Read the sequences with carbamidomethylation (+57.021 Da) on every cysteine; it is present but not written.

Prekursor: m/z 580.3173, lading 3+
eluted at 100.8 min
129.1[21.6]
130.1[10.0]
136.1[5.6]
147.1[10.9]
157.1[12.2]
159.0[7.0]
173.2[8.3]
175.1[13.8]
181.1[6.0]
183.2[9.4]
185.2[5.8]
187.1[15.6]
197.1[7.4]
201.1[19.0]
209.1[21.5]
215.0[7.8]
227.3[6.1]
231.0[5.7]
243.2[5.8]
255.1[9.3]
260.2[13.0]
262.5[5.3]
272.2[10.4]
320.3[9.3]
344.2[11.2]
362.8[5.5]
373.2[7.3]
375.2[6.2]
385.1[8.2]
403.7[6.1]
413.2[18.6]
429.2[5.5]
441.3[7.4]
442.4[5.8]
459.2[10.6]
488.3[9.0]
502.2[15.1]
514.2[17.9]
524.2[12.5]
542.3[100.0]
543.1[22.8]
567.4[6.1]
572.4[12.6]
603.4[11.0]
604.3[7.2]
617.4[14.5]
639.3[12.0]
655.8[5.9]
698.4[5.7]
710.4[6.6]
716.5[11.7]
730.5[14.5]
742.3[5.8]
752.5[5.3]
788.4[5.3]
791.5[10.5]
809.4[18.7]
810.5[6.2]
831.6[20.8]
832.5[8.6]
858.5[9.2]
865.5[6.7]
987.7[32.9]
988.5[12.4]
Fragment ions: 147.1 [y1 +K]; 260.2 [y2 +L]; 373.2 [y3 +L]; 502.2 [y4 +E]; 603.4 [y5 +T]; 716.5 [y6 +L]; 831.6 [y7 +D]; 987.7 [y9 +GV]; 209.1 [b2 +HA]; 413.2 [b4 +GF]; 542.3 [b5 +E]; 639.3 [b6 +P]; 320.3 [b6(2+)]; 752.5 [b7 +I]; 809.4 [b8 +G]; 129.1 [y1-18]; 243.2 [y2-17]; 698.4 [y6-18]; 524.2 [b5-18]; 181.1 [a2]; 543.1 [b5 13C]; 810.5 [b8 13C]; 832.5 [y7 13C]; 988.5 [y9 13C]
Possible identities:
1. HAGFEPIGVDLTELLK, firm, 99%
Theoretical neutral mass: 1737.9301 Da | Error: -0.0 ppm | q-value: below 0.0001 | Neutral mass: 1737.930 Da | Order not fixed by the main ion series: H1-A2, G3-F4

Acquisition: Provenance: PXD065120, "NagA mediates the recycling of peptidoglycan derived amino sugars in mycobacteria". Sampled organism(s): Mycolicibacterium smegmatis. Conditions of this sample: material: whole cells; medium: Middlebrook 7H9; time: mid-exponential phase (OD600 0.8); genotype: wild type. Enzyme: trypsin. MS instrument: Orbitrap Fusion. The fragment scans are low resolution (about ±0.5 m/z).